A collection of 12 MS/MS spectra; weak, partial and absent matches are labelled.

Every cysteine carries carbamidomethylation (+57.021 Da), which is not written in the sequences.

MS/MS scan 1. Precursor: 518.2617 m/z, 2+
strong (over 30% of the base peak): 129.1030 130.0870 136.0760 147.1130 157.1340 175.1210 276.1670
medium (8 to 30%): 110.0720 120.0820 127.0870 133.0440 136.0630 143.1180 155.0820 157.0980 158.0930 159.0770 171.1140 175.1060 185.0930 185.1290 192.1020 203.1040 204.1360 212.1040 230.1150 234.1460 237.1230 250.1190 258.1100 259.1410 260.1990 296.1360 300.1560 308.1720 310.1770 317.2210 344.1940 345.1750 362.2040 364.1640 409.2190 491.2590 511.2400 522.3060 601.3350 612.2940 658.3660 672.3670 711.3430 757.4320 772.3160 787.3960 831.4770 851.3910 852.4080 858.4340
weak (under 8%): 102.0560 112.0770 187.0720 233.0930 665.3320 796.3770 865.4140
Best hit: LADAM[+15.9949]GVQSK
Conf.: 0.99
Theoretical neutral mass: 1034.5066 Da
Precursor error: +2.1 ppm
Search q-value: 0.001
Observed mass: 1034.509 Da
Residues the ladder does not order: L1-A2, M5-V7
Peak annotations: 129.10 y1-H2O, 130.09 y1-NH3, 157.13 a2, 147.11 y1, 185.13 b2, 787.40 y8-CH4SO, 258.11 internal ADA, 300.16 b3, 345.18 y3-NH3, 344.19 y3-H2O, 672.37 y7-CH4SO, 362.20 y3, 234.15 y2, 851.39 y8, 601.34 y6-CH4SO, 858.43 y9-CH4SO, 665.33 y6

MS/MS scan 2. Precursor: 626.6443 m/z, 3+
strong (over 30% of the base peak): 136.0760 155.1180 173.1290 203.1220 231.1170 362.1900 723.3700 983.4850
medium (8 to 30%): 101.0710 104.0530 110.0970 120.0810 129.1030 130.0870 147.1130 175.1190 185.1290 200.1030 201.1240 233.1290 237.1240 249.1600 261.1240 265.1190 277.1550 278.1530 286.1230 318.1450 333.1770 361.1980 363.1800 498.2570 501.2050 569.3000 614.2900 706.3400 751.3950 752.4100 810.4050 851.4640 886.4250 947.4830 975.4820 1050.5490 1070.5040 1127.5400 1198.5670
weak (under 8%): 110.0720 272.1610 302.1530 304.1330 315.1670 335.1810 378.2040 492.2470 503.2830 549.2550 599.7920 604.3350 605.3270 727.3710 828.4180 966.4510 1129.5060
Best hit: VMATYLAGSPYPGAHWR isolated at M+1
Conf.: 0.99
Theoretical neutral mass: 1875.9090 Da
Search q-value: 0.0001
Observed mass: 1876.911 Da (M+1 peak)
Residues the ladder does not order: V1-M2, T4-L6, G8-S9, P12-G13
Peak annotations: 723.37 y6, 203.12 a2, 136.08 Y immonium, 983.49 y8, 231.12 b2, 362.19 y6++, 233.13 internal PY-CO, 318.15 internal YPG, 1127.54 y10, 1198.57 y11, 265.12 internal TY, 237.12 internal TY-CO, 261.12 internal PY, 886.43 y7, 249.16 internal YL-CO, 185.13 internal LA, 104.05 M immonium, 363.18 internal PGAH, 286.12 internal MAT-H2O, 706.34 y6-NH3, 498.26 y3, 569.30 y4, 175.12 y1, 277.16 internal YL, 361.20 y2, 110.07 H immonium, 966.45 y8-NH3, 549.26 internal PGAHW, 378.20 internal TYL, 599.79 y11++, 492.25 y8++, 302.15 b3, 304.13 internal MAT

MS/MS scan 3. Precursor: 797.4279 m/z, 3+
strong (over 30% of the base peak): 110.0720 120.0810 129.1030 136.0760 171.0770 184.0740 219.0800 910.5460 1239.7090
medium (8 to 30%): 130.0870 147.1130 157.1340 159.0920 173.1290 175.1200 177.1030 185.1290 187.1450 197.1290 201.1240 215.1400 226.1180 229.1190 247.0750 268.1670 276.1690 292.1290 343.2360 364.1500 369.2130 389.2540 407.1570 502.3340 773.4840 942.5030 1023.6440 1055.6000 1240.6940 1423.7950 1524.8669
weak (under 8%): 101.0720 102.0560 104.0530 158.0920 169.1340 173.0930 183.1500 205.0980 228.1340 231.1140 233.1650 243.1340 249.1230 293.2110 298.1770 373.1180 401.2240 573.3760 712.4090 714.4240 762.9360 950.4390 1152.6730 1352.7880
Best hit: DMSGFITLTAISEIHSLALLTR isolated at M+1
Conf.: 0.99
Theoretical neutral mass: 2388.2723 Da
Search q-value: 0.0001
Observed mass: 2389.262 Da (M+1 peak)
Residues the ladder does not order: D1-M2, S3-L8, S16-L17
Peak annotations: 120.08 F immonium, 219.08 a2, 910.55 y8, 1239.71 y11, 110.07 H immonium, 215.14 internal IT, 175.12 y1, 201.12 internal IS, 773.48 y7, 247.08 b2, 502.33 y4, 187.15 internal IT-CO, 177.10 internal GF-CO, 173.13 internal IS-CO, 1023.64 y9, 1524.87 y14, 389.25 y3, 292.13 internal SGF, 157.13 internal AI-CO, 197.13 internal IT-H2O, 276.17 y2, 185.13 internal AI, 173.09 internal TA, 1352.79 y12, 1152.67 y10, 373.12 b4-H2O, 762.94 y14++, 205.10 internal GF, 243.13 internal EI, 573.38 y5, 102.06 E immonium, 712.41 y13++, 104.05 M immonium, 158.09 y1-NH3

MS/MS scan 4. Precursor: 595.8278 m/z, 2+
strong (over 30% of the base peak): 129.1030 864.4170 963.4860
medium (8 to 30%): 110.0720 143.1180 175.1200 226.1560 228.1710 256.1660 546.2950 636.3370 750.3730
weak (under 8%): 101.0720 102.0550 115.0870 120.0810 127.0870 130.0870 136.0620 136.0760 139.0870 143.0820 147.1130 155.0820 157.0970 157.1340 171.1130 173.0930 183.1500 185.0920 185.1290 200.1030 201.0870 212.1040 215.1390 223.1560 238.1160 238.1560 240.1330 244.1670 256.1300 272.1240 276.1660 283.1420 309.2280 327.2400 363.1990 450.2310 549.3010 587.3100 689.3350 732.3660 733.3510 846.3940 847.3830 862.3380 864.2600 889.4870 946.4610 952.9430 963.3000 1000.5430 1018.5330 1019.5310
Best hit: VKVNNSVSSSR[+14.0157]
Conf.: 0.55
Observed mass: 1189.641 Da
Peak annotations: 963.49 y9, 864.42 y8, 228.17 b2, 750.37 y7, 546.30 y10++, 636.34 y6, 327.24 b3, 450.23 y4, 549.30 y5, 946.46 y9-NH3, 847.38 y8-NH3, 732.37 y7-H2O, 276.17 y2, 309.23 b3-H2O, 363.20 y3, 587.31 p-NH3++, 733.35 y7-NH3

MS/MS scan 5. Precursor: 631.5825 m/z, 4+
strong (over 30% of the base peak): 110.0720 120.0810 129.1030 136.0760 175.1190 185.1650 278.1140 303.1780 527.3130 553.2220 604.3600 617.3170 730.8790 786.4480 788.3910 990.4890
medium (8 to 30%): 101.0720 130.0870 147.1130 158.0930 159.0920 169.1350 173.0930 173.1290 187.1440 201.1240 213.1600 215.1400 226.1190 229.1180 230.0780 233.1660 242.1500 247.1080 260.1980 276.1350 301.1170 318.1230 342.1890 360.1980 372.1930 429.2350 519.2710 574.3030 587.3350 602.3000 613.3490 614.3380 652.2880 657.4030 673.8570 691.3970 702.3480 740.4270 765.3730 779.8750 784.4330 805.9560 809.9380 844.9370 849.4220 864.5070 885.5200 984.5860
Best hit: IFKDDLTLDNLSRPQLVSMCR isolated at M+2
Conf.: 0.98
Theoretical neutral mass: 2520.2829 Da
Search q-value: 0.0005
Observed mass: 2522.301 Da (M+2 peak)
Residues the ladder does not order: I1-T7, S12-R13, P14-Q15, S18-C20
Peak annotations: 120.08 F immonium, 617.32 y10++, 175.12 y1, 730.88 y12++, 788.39 y13++, 990.49 y8, 553.22 y4, 233.17 a2, 673.86 y11++, 101.07 Q immonium, 652.29 y5, 779.88 y13-NH3++, 158.09 y1-NH3, 844.94 y14++, 318.12 y2-NH3, 765.37 y6

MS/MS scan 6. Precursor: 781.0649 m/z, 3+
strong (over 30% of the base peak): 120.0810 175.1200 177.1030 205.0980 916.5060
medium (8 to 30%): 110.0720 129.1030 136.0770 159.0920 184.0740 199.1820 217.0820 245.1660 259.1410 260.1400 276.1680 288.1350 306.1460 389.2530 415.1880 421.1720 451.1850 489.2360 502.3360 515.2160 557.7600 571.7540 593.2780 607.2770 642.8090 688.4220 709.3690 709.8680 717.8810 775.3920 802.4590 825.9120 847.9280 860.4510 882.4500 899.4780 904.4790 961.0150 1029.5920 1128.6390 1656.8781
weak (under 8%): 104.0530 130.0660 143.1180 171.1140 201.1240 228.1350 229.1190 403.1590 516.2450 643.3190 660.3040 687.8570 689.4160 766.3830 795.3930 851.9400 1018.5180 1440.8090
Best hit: GFTDLLTDAGLAVLNNWLLTR with a calcium ion in place of two protons (+37.947 Da) (unlocalised)
Conf.: 0.90
Observed mass: 2340.173 Da
Peak annotations: 177.10 a2, 120.08 F immonium, 205.10 b2, 916.51 y7, 175.12 y1, 1029.59 y8, 502.34 y4, 802.46 y6, 899.48 y7-NH3, 688.42 y5, 217.08 internal TD, 904.48 y16++, 389.25 y3, 847.93 y15++, 159.09 W immonium, 775.39 p-NH3+++, 421.17 b4, 306.15 b3, 1128.64 y9, 961.02 y17++, 288.14 b3-H2O, 276.17 y2, 259.14 y2-NH3, 1440.81 y13, 228.14 internal LN, 1018.52 y18++, 143.12 internal GL-CO, 171.11 internal GL, 229.12 internal DL, 403.16 b4-H2O, 201.12 internal DL-CO, 516.25 b5-H2O

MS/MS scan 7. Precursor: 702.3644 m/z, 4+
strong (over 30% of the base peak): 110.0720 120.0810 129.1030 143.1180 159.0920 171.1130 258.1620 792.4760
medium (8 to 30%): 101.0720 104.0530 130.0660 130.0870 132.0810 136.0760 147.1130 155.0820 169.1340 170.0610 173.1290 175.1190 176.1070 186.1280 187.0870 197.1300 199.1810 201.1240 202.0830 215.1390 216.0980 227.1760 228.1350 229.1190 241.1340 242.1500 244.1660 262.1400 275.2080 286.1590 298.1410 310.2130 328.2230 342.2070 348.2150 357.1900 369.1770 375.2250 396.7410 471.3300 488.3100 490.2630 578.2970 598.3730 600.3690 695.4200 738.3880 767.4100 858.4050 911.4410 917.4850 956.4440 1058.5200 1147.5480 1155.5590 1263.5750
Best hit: WVAVGSNSGIMNIYDRNDLVEPVKK isolated at M+2
Conf.: 0.65
Runners-up: WVAVGSN[+0.9840]SGIMNIYDRNDLVEPVKK isolated at M+1 (0.20)
Observed mass: 2805.428 Da (M+2 peak)
Peak annotations (first sequence): 129.10 y1-H2O, 258.16 a2, 159.09 W immonium, 275.21 y2, 136.08 Y immonium, 471.33 y4, 147.11 y1, 104.05 M immonium, 286.16 b2, 917.49 y15++, 130.09 y1-NH3, 738.39 y12++, 357.19 b3, 858.41 b9, 600.37 y5, 228.14 internal AVG

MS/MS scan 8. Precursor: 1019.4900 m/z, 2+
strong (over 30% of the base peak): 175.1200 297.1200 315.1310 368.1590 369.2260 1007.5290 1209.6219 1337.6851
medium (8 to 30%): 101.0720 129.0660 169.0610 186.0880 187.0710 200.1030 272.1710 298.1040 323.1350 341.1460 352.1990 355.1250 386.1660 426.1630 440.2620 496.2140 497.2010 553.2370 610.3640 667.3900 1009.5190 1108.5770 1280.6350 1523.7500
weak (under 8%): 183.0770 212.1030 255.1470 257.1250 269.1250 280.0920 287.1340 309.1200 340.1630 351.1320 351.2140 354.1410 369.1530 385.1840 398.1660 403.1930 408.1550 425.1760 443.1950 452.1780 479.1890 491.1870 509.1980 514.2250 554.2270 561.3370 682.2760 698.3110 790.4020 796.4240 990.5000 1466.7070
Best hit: EGQAQGEGATTPNEGGLAPPR isolated at M+1
Conf.: 0.99
Theoretical neutral mass: 2035.9559 Da
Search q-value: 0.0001
Observed mass: 2036.965 Da (M+1 peak)
Residues the ladder does not order: E1-G2, G8-A9, P12-N13, G16-L17
Peak annotations: 369.23 y3, 297.12 b3-H2O, 1007.53 y10, 315.13 b3, 1337.69 y14, 175.12 y1, 368.16 b4-H2O, 1209.62 y12, 667.39 y7, 1108.58 y11, 440.26 y4, 1523.75 y16, 186.09 internal GQ, 101.07 Q immonium, 386.17 b4, 323.14 internal PNE-H2O, 169.06 b2-H2O, 553.24 b6-H2O, 200.10 internal QA, 496.21 b5-H2O, 352.20 y3-NH3, 341.15 internal PNE, 187.07 b2, 497.20 b5-NH3, 610.36 y6, 298.10 b3-NH3, 129.07 internal GA, 272.17 y2, 514.23 b5, 212.10 internal PN, 796.42 y8, 385.18 internal GQAQ, 554.23 b6-NH3, 682.28 b7-H2O, 257.13 internal GQA, 351.21 y3-H2O, 398.17 internal PNEG, 990.50 y10-NH3, 287.13 a3, 1466.71 y15, 255.15 y2-NH3

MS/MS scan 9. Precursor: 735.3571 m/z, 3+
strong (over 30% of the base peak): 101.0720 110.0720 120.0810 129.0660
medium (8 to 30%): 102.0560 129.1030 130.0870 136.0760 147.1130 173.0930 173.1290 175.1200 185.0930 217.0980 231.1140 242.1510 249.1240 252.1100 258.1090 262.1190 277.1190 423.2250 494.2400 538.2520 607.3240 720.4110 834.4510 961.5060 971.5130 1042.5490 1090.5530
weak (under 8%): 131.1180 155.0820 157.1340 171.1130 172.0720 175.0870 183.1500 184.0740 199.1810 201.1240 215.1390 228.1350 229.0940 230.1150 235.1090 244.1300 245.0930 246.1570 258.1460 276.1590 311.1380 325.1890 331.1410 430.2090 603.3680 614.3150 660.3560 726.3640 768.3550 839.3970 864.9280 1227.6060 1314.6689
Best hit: GAEFATTLAN[+0.9840]HEGGPLVDFEK
Conf.: 0.80
Runners-up: GAEFATTLANHEGGPLVDFEK isolated at M+1 (0.10)
Observed mass: 2203.049 Da
Peak annotations (first sequence): 120.08 F immonium, 110.07 H immonium, 129.07 b2, 101.07 a2, 129.10 y1-H2O, 102.06 E immonium, 147.11 y1, 258.11 b3, 130.09 y1-NH3, 423.23 y3, 249.12 internal EF-CO, 538.25 y4, 961.51 y9, 277.12 internal EF, 173.09 internal AT, 1090.55 y10, 1227.61 y11, 276.16 y2, 258.15 y2-H2O, 325.19 internal GGPL, 215.14 internal TL, 155.08 internal GP, 230.12 a3, 864.93 y16++

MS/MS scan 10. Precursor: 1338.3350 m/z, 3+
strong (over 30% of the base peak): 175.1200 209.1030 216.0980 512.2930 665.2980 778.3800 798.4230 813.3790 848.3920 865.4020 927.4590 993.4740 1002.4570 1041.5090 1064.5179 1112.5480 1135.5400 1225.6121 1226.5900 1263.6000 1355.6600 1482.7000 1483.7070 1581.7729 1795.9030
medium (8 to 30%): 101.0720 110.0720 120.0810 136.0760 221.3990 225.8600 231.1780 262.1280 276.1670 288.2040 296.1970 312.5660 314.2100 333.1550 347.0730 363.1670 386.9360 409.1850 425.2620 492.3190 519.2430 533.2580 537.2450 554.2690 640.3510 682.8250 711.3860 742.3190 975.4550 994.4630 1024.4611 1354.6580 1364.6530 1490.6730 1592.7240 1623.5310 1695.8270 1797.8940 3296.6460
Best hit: HAAEQQLSQAAQTNFSQYLVTLVQELANESAQSHIR isolated at M+2
Conf.: 0.85
Runners-up: HAAEQQLSQAAQTNFSQYLVTLVQ[+0.9840]ELANESAQSHIR isolated at M+1 (0.10)
Theoretical neutral mass: 4009.9882 Da
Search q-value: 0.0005
Observed mass: 4011.983 Da (M+2 peak)
Residues the ladder does not order: H1-A2, A3-E4, N14-F15, S16-Y18, L19-V20, T21-L22
Peak annotations (first sequence): 778.38 b7, 1112.55 y10, 1041.51 y9, 798.42 y7, 209.10 b2, 993.47 b9, 1064.52 b10, 1135.54 b11, 665.30 b6, 1483.71 y13 isotope, 1482.70 y13, 512.29 y4, 813.38 b15++, 216.10 internal SQ, 175.12 y1, 1002.46 b18++, 1225.61 y11, 848.39 b8-NH3, 1581.77 y14, 1263.60 b12, 865.40 b8, 927.46 y8, 1795.90 y16, 1355.66 y12 isotope, 288.20 y2, 110.07 H immonium, 363.17 internal TNF, 425.26 y3, 1354.66 y12, 640.35 y5, 409.19 b4, 711.39 y6, 537.25 b5, 101.07 Q immonium, 975.46 b9-H2O, 1024.46 y9-NH3, 136.08 Y immonium, 682.83 b13++, 1364.65 b13, 120.08 F immonium, 262.13 b3-H2O, 333.16 b6++

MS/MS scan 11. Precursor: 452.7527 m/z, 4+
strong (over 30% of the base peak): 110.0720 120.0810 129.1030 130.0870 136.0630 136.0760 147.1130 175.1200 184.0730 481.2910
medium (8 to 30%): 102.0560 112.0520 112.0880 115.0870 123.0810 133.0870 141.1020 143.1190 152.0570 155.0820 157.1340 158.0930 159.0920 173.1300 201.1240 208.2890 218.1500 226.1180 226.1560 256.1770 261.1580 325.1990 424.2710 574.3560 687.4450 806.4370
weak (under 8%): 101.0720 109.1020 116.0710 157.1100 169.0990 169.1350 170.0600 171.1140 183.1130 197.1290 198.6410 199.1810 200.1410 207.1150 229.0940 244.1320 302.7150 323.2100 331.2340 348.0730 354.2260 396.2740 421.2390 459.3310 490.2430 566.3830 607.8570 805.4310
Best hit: RVS[+79.9663]VGLNNSLIDKLAK isolated at M+1
Conf.: 0.98
Theoretical neutral mass: 1805.9764 Da
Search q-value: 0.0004
Observed mass: 1806.982 Da (M+1 peak)
Residues the ladder does not order: R1-V2, S3-L10
Peak annotations: 129.10 y1-H2O, 120.08 b2-NH3++, 481.29 b5-H3PO4, 147.11 y1, 130.09 y1-NH3, 256.18 b2, 325.20 b3-H3PO4, 424.27 b4-H3PO4, 112.09 R-NH3 immonium, 201.12 y2-NH3, 218.15 y2, 574.36 y5, 687.45 y6, 200.14 y2-H2O, 459.33 y4, 331.23 y3

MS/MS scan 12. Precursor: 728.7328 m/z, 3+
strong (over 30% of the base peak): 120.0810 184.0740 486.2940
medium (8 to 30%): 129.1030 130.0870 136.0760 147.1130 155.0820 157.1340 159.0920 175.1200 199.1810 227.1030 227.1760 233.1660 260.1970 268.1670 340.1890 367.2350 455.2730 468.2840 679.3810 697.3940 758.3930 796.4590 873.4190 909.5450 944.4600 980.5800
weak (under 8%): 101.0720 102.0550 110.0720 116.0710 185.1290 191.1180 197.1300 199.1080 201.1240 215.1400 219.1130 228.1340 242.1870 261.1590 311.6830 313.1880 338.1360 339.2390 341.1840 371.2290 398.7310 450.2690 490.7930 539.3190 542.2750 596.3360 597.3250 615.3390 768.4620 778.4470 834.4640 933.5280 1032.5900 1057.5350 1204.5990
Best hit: PGLVTATGVLAFLADE[+14.0157]EPELK
Conf.: 0.85
Theoretical neutral mass: 2183.1726 Da
Precursor error: +1.8 ppm
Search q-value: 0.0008
Observed mass: 2183.177 Da
Residues the ladder does not order: P1-G2, T7-G8, P18-E19
Peak annotations: 120.08 F immonium, 486.29 y4, 227.10 internal EP, 796.46 b9, 944.46 y8, 260.20 y2, 129.10 y1-H2O, 340.19 internal PEL, 147.11 y1, 873.42 y7, 367.24 b4, 697.39 b8, 268.17 b3, 909.55 b10, 233.17 internal FL-CO, 980.58 b11, 679.38 b8-H2O, 130.09 y1-NH3, 155.08 b2, 468.28 b5, 758.39 y6, 157.13 internal LA-CO, 199.11 internal EP-CO, 597.33 y5-H2O, 191.12 internal AF-CO, 185.13 internal LA, 201.12 internal VT, 539.32 b6, 261.16 internal FL, 339.24 a4, 1057.54 y9, 219.11 internal AF, 615.34 y5, 450.27 b5-H2O, 102.06 E immonium, 371.23 y3-H2O, 1204.60 y10, 768.46 a9, 778.45 b9-H2O, 242.19 y2-H2O

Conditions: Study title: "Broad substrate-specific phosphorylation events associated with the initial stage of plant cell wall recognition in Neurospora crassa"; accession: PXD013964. Sample: Neurospora crassa. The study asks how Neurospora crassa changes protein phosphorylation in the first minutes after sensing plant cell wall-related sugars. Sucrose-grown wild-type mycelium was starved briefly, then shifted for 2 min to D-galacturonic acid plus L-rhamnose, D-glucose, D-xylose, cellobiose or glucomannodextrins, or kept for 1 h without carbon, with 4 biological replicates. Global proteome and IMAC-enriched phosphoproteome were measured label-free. Proteins were subjected to digestion with trypsin. Which instrument? Q Exactive.